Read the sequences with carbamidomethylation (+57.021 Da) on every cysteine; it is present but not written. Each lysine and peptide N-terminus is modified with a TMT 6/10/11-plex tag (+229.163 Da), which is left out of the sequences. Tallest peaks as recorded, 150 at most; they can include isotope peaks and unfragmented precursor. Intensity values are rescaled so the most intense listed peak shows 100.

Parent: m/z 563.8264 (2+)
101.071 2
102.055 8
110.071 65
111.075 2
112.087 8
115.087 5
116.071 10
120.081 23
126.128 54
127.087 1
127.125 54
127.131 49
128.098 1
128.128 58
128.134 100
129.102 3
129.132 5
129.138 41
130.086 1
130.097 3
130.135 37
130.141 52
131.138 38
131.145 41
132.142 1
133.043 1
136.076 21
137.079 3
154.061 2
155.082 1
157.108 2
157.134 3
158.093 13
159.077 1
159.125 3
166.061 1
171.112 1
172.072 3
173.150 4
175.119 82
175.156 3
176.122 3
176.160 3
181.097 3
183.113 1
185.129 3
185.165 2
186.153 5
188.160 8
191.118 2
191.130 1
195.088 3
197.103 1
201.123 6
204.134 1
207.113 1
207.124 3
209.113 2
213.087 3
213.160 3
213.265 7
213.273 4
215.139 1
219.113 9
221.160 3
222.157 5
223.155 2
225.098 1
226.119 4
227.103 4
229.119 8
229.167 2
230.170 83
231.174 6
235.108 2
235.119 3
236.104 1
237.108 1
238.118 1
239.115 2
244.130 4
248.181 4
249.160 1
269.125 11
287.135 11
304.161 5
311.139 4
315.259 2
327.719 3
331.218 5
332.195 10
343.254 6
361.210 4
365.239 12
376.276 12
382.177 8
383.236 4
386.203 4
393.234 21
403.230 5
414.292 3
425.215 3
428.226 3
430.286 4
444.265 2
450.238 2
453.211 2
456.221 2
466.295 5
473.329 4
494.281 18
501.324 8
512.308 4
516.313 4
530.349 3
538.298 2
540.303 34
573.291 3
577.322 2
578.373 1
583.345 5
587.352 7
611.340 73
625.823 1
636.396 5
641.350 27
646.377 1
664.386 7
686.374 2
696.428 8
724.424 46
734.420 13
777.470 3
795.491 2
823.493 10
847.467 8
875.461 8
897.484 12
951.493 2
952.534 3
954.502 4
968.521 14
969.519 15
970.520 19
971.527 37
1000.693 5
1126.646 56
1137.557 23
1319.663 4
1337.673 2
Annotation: 175.119 y1; 304.161 y2; 403.230 y3; 516.313 y4; 587.352 y5; 734.420 y6; 393.234 b1; 540.303 b2; 611.340 b3; 724.424 b4; 823.493 b5; 952.534 b6; 157.108 y1-H2O; 158.093 y1-NH3; 287.135 y2-NH3; 386.203 y3-NH3; 365.239 a1; 512.308 a2; 583.345 a3; 696.428 a4; 1126.646 prec; 332.195 int FAL; 102.055 immonium E; 112.087 immonium R-NH3; 120.081 immonium F; 136.076 immonium Y; 230.170 whole tag; 126.128 reporter ion; 127.125 reporter ion; 127.131 reporter ion; 128.128 reporter ion; 128.134 reporter ion; 129.132 reporter ion; 129.138 reporter ion; 130.135 reporter ion; 130.141 reporter ion; 131.138 reporter ion; 131.145 reporter ion; 132.142 reporter ion isotope; 137.079 immonium Y isotope; 176.122 y1 isotope; 231.174 whole tag isotope
Candidates: {"YFALVER": 0.99}
Modified residues: only the fixed ones; Chemical formula: C51[13C]4H84N11[15N]O13; Precursor error: -0.3 ppm; Bond coverage: 6 of 6; Species: Homo sapiens; Observed mass: 1125.638 Da

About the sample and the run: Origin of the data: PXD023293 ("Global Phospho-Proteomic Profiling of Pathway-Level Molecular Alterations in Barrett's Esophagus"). The sample derives from Homo sapiens. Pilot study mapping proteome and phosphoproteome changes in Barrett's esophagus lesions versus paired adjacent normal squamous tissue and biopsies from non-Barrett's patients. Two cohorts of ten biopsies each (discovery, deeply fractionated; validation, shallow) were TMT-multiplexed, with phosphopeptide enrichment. Recorded for this sample: material: esophageal biopsy; multiplexed: Barrett's esophagus, paired adjacent normal and non-Barrett's control biopsies. The digesting enzyme was trypsin. Measured on Q Exactive HF-X. Note that fragments of known charge are reported as if singly charged.